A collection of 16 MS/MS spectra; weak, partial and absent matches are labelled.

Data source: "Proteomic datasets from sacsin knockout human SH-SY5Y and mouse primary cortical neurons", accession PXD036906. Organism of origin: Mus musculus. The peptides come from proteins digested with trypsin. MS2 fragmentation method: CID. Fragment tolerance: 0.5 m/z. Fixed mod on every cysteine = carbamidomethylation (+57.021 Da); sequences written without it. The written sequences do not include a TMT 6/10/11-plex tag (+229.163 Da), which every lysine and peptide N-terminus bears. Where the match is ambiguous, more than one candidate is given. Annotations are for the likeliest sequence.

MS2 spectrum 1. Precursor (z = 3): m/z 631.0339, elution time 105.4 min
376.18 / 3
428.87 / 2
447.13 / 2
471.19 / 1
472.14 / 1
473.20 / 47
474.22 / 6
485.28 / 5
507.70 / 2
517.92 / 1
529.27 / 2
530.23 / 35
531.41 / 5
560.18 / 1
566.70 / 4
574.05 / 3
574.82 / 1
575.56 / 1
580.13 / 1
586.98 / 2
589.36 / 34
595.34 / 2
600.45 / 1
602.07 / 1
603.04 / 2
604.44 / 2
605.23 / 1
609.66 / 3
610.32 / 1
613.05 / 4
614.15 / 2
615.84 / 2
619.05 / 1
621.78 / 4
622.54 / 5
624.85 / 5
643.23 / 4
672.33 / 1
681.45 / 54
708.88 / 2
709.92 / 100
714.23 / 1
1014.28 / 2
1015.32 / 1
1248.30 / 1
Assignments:
ion	m/z
y1 +K	376.18
y2 +P	473.20
y3 +G	530.23
y4 +L	643.23
b7++	589.36
b9++ +AL	681.45
b10++ +G	709.92
b8-H2O++	615.84
a3	485.28
y2 isotope	474.22
y3 isotope	531.41
Sequences that fit:
#1 ILGEWWYALGPK	99%
Calculated mass: 1890.0809 Da; Bond coverage: 5 of 11; Precursor neutral mass: 1890.080 Da; Order not shown by the fragments: I1-Y7

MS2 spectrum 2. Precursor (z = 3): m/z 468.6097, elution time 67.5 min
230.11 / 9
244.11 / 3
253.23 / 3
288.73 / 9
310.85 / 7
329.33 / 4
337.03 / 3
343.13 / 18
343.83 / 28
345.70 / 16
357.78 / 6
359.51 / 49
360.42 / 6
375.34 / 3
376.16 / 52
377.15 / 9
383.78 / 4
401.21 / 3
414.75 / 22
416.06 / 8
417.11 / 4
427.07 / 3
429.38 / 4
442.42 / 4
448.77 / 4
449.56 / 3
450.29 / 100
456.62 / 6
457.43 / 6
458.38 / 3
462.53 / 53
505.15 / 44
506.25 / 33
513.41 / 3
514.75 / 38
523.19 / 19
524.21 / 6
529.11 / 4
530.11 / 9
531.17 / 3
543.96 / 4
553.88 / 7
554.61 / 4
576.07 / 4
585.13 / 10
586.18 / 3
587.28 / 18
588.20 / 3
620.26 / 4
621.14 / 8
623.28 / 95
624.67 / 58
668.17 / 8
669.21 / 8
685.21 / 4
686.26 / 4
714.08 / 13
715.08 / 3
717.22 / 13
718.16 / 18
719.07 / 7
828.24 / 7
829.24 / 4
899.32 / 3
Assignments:
ion	m/z
y1 +K	376.16
y2 +E	505.15
y3 +A	576.07
y3++	288.73
y4++ +N	345.70
y7++ +LLE	523.19
b3 +ELL	585.13
b4 +E	714.08
b5 +N	828.24
b5++	414.75
b6 +A	899.32
b6++	450.29
b7++ +E	514.75
precursor-H2O+++	462.53
y1 isotope	377.15
b3 isotope	586.18
b4 isotope	715.08
b5 isotope	829.24
Sequences that fit:
#1 ELLENAEK	98%
Calculated mass: 1402.8073 Da; Bond coverage: 6 of 7; Precursor neutral mass: 1402.807 Da; Order not shown by the fragments: none

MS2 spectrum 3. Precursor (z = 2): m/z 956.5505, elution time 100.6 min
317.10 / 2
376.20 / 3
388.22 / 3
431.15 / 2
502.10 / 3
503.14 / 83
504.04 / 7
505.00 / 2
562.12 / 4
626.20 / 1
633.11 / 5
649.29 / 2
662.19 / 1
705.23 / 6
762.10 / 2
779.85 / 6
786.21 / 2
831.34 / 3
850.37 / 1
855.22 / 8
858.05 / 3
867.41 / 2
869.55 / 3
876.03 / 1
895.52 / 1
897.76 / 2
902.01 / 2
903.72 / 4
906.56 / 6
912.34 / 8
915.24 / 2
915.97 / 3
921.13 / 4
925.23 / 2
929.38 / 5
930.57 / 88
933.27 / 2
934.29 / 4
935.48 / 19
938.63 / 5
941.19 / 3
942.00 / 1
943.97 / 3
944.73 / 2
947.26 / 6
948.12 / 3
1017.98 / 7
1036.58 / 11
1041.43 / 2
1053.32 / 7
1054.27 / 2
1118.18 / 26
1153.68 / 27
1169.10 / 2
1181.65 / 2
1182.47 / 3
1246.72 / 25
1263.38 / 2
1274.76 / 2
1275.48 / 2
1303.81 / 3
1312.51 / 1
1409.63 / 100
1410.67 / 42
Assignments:
ion	m/z
y1 +K	376.20
y4 +ATT	649.29
y6 +WV	934.29
y11	1409.63
y11++	705.23
b2 +SA	388.22
b3 +D	503.14
b3 isotope	504.04
y11 isotope	1410.67
Sequences that fit:
#1 SADPPPAIWVATTK	95%
Calculated mass: 1911.0871 Da; Bond coverage: 5 of 13; Precursor neutral mass: 1911.086 Da; Order not shown by the fragments: S1-A2, P4-I8, W9-V10, A11-T13

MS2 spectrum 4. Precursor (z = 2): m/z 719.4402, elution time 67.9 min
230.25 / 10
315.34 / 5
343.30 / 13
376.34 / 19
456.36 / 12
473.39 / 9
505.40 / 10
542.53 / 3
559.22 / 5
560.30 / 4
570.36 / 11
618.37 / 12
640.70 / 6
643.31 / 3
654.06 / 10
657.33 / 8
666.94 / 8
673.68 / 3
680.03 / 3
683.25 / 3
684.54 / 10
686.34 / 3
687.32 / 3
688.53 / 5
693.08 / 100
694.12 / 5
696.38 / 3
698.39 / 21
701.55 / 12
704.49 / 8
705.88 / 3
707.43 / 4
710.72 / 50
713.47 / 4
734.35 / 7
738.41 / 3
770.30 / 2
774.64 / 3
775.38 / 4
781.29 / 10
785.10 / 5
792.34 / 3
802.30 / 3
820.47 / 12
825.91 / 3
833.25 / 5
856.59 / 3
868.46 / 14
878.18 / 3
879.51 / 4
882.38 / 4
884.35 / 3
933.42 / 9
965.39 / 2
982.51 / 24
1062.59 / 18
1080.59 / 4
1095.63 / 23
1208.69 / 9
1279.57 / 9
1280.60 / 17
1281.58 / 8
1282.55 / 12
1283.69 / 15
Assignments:
ion	m/z
y1 +K	376.34
y2 +E	505.40
y3 +L	618.37
y5 +SY	868.46
y6 +N	982.51
y7 +L	1095.63
b1 +L	343.30
b2 +L	456.36
b3 +N	570.36
b4 +S	657.33
b5 +Y	820.47
b6 +L	933.42
b7 +E	1062.59
a1	315.34
precursor-H2O++	710.72
Sequences that fit:
#1 LLNSYLEK	99%
Calculated mass: 1436.8645 Da; Bond coverage: 7 of 7; Precursor neutral mass: 1436.866 Da; Order not shown by the fragments: none

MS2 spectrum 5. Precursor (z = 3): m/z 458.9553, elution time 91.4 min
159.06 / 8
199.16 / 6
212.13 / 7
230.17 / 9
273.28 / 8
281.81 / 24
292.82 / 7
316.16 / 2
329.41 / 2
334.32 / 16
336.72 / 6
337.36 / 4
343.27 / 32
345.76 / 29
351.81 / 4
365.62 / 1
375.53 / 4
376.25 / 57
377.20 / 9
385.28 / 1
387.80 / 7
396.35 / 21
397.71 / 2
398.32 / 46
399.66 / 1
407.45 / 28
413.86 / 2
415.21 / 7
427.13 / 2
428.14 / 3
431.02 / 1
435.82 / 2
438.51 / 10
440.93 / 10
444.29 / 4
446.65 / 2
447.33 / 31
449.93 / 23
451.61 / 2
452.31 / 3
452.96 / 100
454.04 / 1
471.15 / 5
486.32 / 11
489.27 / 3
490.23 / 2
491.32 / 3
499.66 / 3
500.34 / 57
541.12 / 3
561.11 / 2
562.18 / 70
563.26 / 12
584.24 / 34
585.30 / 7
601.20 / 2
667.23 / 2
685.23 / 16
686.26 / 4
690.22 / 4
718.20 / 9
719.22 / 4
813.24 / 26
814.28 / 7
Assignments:
ion	m/z
y1 +K	376.25
y2 +W	562.18
y2++	281.81
y3 +Q	690.22
y3++	345.76
y4++ +T	396.35
b2 +QL	471.15
b3 +L	584.24
b4 +T	685.23
b4++	343.27
b5 +Q	813.24
b5++	407.45
b6++ +W	500.34
b4-H2O++	334.32
b5-H2O++	398.32
immonium W	159.06
y1 isotope	377.20
y2 isotope	563.26
b3 isotope	585.30
b4 isotope	686.26
b5 isotope	814.28
Sequences that fit:
#1 QLLTQWK	99%
Calculated mass: 1373.8437 Da; Bond coverage: 5 of 6; Precursor neutral mass: 1373.844 Da; Order not shown by the fragments: Q1-L2

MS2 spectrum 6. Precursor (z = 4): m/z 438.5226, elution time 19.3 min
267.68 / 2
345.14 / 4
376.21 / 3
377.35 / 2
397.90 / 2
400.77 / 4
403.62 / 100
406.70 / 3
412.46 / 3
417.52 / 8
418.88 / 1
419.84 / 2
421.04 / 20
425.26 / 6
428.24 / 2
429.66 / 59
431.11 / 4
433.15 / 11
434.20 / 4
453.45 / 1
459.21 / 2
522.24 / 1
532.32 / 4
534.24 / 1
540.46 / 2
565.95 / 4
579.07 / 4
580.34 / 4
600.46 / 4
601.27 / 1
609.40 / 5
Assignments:
ion	m/z
y1 +K	376.21
y2 +G	433.15
b8++	565.95
b9++ +S	609.40
Sequences that fit:
#1 RRPPPPLSSTGK	90%
Calculated mass: 1750.0619 Da; Bond coverage: 4 of 11; Precursor neutral mass: 1750.061 Da; Order not shown by the fragments: R1-S8

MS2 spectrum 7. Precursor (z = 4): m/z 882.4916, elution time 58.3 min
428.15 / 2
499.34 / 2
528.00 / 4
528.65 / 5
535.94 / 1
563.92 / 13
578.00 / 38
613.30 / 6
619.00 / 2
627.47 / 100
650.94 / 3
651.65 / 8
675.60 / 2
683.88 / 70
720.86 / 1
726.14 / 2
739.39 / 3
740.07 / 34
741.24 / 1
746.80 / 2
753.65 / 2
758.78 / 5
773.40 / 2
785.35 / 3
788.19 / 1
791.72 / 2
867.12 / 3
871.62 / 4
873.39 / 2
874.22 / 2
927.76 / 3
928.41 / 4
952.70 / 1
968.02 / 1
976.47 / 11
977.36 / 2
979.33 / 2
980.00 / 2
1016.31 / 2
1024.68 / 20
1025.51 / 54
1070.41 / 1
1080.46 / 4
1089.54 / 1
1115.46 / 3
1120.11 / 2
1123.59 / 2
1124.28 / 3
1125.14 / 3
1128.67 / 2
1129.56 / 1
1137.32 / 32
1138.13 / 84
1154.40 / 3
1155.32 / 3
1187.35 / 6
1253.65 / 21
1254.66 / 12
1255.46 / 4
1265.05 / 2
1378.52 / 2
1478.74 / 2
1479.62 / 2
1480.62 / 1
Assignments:
ion	m/z
y11++	650.94
y14++ +PAT	785.35
y18++	976.47
y18+++	651.65
y19++ +P	1025.51
y19+++	683.88
y21++ +PQ	1137.32
y22++ +V	1187.35
y24++ +GV	1265.05
b2 +KW	773.40
b6++	578.00
b7 +V	1253.65
b7++	627.47
b9++ +PQ	740.07
b7 isotope	1254.66
Sequences that fit:
#1 KWPQGVVPQPPPSTPATTEITTTPERPR	90%
Calculated mass: 3525.9349 Da; Bond coverage: 8 of 27; Precursor neutral mass: 3525.937 Da; Order not shown by the fragments: K1-W2, P3-Q4, G5-V6, P8-Q9, P11-T14, P15-T17, T18-R28

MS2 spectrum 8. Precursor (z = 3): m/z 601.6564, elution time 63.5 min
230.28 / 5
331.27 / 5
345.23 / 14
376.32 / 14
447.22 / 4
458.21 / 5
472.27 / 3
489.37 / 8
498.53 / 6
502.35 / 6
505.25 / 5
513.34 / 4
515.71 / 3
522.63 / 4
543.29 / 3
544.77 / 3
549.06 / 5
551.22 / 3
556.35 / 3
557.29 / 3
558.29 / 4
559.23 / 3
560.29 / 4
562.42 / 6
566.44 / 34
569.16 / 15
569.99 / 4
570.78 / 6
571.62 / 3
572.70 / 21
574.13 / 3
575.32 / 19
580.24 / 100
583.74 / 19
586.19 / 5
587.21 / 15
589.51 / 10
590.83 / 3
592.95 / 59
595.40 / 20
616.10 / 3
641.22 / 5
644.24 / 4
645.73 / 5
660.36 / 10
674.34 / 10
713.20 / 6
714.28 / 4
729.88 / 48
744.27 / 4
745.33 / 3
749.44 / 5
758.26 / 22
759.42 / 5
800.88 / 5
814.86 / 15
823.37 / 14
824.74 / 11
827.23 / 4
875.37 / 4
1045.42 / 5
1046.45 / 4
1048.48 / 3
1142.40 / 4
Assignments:
ion	m/z
y5	513.34
y6 +F	660.36
y11	1045.42
y14++ +CRP	729.88
b1 +D	345.23
b2 +C	505.25
b7++	472.27
b9++ +TV	572.70
b11++ +FG	674.34
b14++ +PAL	814.86
b3-NH3	644.24
b4 or b13++	758.26
Sequences that fit:
#1 DCRPGAGTVFGPALR	99%
Calculated mass: 1801.9460 Da; Bond coverage: 8 of 14; Precursor neutral mass: 1801.947 Da; Order not shown by the fragments: R3-P4, G5-G7, T8-V9, P12-L14

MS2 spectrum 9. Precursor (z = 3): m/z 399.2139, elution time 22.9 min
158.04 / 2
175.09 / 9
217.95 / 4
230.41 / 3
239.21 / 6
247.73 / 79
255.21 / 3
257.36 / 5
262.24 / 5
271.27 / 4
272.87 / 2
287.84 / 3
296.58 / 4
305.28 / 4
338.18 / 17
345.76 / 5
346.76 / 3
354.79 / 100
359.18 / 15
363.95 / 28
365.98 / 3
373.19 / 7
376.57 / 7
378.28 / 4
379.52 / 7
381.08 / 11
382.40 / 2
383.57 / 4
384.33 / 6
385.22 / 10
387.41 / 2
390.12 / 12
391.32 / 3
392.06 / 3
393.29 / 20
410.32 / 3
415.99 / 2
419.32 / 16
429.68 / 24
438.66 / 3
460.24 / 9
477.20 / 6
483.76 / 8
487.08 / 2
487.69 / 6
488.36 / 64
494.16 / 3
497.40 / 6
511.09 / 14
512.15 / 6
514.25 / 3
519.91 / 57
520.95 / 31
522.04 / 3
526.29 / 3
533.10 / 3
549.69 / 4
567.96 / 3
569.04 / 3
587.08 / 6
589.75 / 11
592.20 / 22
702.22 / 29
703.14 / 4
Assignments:
ion	m/z
y1 +R	175.09
y2 +Y	338.18
y3 +R	494.16
y3++	247.73
y5++ +VD	354.79
y6++ +E	419.32
b1 +E	359.18
b2 +E	488.36
b4 +VD	702.22
b5++ +R	429.68
b6++ +Y	511.09
y1-NH3	158.04
y3-NH3	477.20
a2	460.24
precursor-H2O+++	393.29
b4 isotope	703.14
Sequences that fit:
#1 EEVDRYR	99%
Calculated mass: 1194.6196 Da; Bond coverage: 5 of 6; Precursor neutral mass: 1194.620 Da; Order not shown by the fragments: V3-D4

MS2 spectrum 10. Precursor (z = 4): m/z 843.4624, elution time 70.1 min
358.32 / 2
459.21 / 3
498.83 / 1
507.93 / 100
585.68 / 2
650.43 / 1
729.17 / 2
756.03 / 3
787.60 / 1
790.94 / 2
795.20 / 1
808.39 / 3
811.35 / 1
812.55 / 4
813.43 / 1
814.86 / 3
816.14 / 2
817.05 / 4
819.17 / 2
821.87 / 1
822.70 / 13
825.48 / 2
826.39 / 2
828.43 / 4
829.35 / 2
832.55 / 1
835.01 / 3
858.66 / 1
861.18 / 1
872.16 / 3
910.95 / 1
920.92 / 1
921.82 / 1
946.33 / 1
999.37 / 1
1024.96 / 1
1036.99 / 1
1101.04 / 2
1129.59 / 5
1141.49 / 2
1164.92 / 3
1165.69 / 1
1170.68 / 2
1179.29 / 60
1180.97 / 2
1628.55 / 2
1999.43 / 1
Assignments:
ion	m/z
y4++	459.21
y5++ +P	507.93
y7 +GV	1170.68
y11++	828.43
y12++ +S	872.16
b15	1628.55
b15++	814.86
b21++	1129.59
b22++ +V	1179.29
Sequences that fit:
#1 QPSAESGLAAETSAVSQDLEGVPPSKK	90%
Calculated mass: 3369.8236 Da; Bond coverage: 6 of 26; Precursor neutral mass: 3369.820 Da; Order not shown by the fragments: Q1-V15, Q17-E20, P24-K27

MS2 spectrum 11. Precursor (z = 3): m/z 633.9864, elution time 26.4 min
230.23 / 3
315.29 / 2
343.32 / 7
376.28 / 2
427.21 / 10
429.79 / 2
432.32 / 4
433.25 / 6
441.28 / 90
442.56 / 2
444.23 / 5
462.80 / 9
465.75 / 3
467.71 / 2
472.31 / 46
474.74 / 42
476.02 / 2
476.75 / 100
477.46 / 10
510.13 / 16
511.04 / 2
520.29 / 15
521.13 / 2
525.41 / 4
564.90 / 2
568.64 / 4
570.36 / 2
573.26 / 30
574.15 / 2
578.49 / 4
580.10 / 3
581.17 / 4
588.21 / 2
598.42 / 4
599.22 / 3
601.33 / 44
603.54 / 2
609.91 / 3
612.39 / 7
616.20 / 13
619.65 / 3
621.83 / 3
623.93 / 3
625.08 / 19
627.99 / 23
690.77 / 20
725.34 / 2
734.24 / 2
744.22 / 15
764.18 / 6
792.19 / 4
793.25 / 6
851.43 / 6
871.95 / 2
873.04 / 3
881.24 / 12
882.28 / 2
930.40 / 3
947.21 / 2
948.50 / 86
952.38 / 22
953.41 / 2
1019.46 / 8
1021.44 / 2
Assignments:
ion	m/z
y1 +K	376.28
y2 +G	433.25
y3 +S	520.29
y6 +SED	851.43
y7 +P	948.50
y7++	474.74
y8 +A	1019.46
y8++	510.13
b7	881.24
b7++	441.28
b8 +A	952.38
b8++	476.75
b9++ +P	525.41
b10++ +S	568.64
b12++ +ED	690.77
y7-H2O	930.40
b6 or y13++	744.22
precursor-H2O+++	627.99
y3 isotope	521.13
b7 isotope	882.28
b8 isotope	953.41
Sequences that fit:
#1 SPSGGEHAPSEDSGK	99%
Calculated mass: 1898.9376 Da; Bond coverage: 7 of 14; Precursor neutral mass: 1898.937 Da; Order not shown by the fragments: S1-H7, E11-D12

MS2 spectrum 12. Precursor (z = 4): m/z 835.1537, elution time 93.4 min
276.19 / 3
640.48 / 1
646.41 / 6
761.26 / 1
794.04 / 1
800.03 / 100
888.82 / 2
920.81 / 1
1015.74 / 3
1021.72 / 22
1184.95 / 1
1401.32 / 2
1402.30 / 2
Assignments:
ion	m/z
y2 +TR	276.19
y7	761.26
y18+++	646.41
b21+++	888.82
b25+++	1021.72
y25-H2O++	1402.30
Sequences that fit:
#1 WTYYQAEDDPGREQTGLEAHSLGLDTR	60%
#2 anything else	40%
Precursor neutral mass: 3336.586 Da

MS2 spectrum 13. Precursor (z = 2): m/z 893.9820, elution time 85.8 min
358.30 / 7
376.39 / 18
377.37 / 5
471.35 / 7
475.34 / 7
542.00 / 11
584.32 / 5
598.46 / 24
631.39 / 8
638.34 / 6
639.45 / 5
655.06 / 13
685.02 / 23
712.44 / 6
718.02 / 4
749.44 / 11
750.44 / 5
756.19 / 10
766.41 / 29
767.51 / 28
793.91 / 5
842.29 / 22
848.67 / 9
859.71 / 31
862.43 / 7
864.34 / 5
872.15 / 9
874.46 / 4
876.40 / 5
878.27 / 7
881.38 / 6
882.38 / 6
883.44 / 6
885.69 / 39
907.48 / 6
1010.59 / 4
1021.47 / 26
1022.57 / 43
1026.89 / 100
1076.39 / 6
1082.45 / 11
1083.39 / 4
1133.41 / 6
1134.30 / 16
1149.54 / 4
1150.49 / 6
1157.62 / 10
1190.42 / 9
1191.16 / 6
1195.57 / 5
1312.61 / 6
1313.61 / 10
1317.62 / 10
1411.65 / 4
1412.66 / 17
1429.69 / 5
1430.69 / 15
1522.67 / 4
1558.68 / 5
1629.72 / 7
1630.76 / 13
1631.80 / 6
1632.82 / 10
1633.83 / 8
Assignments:
ion	m/z
y1 +K	376.39
y2 +V	475.34
y3 +Y	638.34
y4 +Q	766.41
y5 +D	881.38
y9	1429.69
b2 +QL	471.35
b3 +C	631.39
b6 +FQD	1021.47
b7 +Q	1149.54
b8 +Y	1312.61
y4-NH3	749.44
y5-NH3	864.34
y9-NH3	1412.66
y1 isotope	377.37
Sequences that fit:
#1 QLCFQDQYVK	99%
Calculated mass: 1785.9489 Da; Bond coverage: 8 of 9; Precursor neutral mass: 1785.949 Da; Order not shown by the fragments: F4-Q5

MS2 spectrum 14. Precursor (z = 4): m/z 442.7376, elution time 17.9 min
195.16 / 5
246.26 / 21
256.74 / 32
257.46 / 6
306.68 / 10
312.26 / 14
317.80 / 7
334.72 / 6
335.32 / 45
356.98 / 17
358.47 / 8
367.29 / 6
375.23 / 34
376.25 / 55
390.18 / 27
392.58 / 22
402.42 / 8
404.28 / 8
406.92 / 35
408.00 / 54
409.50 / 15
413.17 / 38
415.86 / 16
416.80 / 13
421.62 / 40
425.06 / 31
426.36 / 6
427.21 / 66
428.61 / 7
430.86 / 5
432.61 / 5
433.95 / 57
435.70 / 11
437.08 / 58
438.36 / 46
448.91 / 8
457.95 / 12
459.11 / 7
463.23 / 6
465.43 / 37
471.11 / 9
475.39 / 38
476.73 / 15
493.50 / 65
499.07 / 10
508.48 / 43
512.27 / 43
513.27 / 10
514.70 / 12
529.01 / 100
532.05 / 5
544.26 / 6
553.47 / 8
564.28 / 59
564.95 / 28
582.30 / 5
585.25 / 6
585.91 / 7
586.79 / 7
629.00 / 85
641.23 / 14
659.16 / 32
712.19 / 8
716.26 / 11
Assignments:
ion	m/z
y2 +AR	246.26
y3 +E	375.23
y4 +H	512.27
y5 +E	641.23
y6 +A	712.19
y7++ +A	392.58
y9++ +SA	471.11
y10++ +S	514.70
b7++	457.95
b8++ +A	493.50
b9++ +A	529.01
b11++ +AE	629.00
b13+++ +HE	508.48
b12+++ or b2-H2O	465.43
y11++ or b10++	564.28
precursor-H2O++++	438.36
y4 isotope	513.27
Sequences that fit:
#1 RPASVSSAAAEHEAR	99%
Calculated mass: 1766.9226 Da; Bond coverage: 9 of 14; Precursor neutral mass: 1766.921 Da; Order not shown by the fragments: R1-V5, A14-R15

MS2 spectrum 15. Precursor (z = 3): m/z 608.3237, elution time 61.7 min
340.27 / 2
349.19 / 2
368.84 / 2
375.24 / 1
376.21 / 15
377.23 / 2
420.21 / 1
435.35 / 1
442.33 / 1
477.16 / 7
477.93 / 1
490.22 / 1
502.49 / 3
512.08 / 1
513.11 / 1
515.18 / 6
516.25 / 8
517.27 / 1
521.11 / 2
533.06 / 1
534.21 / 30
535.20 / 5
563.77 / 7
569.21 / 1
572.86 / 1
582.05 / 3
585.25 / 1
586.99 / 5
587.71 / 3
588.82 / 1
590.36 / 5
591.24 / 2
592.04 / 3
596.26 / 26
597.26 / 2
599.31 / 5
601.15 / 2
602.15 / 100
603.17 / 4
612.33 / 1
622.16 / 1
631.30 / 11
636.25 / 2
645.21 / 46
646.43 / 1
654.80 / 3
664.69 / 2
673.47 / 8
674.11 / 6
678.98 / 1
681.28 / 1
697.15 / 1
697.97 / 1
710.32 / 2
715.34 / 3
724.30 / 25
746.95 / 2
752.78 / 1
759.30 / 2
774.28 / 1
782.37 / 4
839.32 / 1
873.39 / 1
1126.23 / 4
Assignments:
ion	m/z
y1 +K	376.21
y2 +T	477.16
y3 +G	534.21
y8++	521.11
y11++ +PGL	654.80
b3 +GDI	515.18
b6 +PGL	782.37
b10++	563.77
b11++ +Y	645.21
b13++ +GT	724.30
y3-H2O	516.25
b11-H2O++	636.25
b12-H2O++	664.69
b13-H2O++	715.34
precursor-H2O+++	602.15
y1 isotope	377.23
y3-H2O isotope	517.27
Sequences that fit:
#1 GDIPGLGDDGYGTK	99%
Calculated mass: 1821.9514 Da; Bond coverage: 6 of 13; Precursor neutral mass: 1821.949 Da; Order not shown by the fragments: G1-I3, P4-L6, G7-G10

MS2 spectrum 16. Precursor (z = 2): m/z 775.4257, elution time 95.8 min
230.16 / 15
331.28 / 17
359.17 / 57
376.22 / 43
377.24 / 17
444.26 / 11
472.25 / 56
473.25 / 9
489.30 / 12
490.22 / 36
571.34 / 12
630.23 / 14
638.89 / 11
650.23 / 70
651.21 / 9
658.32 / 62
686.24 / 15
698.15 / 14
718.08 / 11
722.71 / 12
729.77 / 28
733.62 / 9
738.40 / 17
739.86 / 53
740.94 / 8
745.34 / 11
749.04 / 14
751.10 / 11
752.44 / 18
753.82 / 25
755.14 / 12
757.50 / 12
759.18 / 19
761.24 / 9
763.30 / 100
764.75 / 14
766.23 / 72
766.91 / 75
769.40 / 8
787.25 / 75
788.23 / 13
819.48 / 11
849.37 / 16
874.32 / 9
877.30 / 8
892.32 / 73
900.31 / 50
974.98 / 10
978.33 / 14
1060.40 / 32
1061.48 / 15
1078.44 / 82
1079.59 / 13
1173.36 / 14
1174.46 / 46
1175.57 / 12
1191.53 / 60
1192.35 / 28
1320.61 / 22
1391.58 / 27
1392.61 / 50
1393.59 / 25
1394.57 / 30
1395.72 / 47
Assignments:
ion	m/z
y1 +K	376.22
y2 +N	490.22
y3 +C	650.23
y4 +L	763.30
y5 +E	892.32
y6 +W	1078.44
y7 +L	1191.53
b1 +E	359.17
b3 +LW	658.32
b4 +E	787.25
b5 +L	900.31
b6 +C	1060.40
b7 +N	1174.46
y4-H2O	745.34
y5-H2O	874.32
b4-H2O	769.40
a2	444.26
a3	630.23
b2 or y2-H2O	472.25
precursor-H2O++	766.23
y3 isotope	651.21
b4 isotope	788.23
b6 isotope	1061.48
y6 isotope	1079.59
b7 isotope	1175.57
y7 isotope	1192.35
Sequences that fit:
#1 ELWELCNK	99%
Calculated mass: 1548.8376 Da; Bond coverage: 7 of 7; Precursor neutral mass: 1548.837 Da; Order not shown by the fragments: none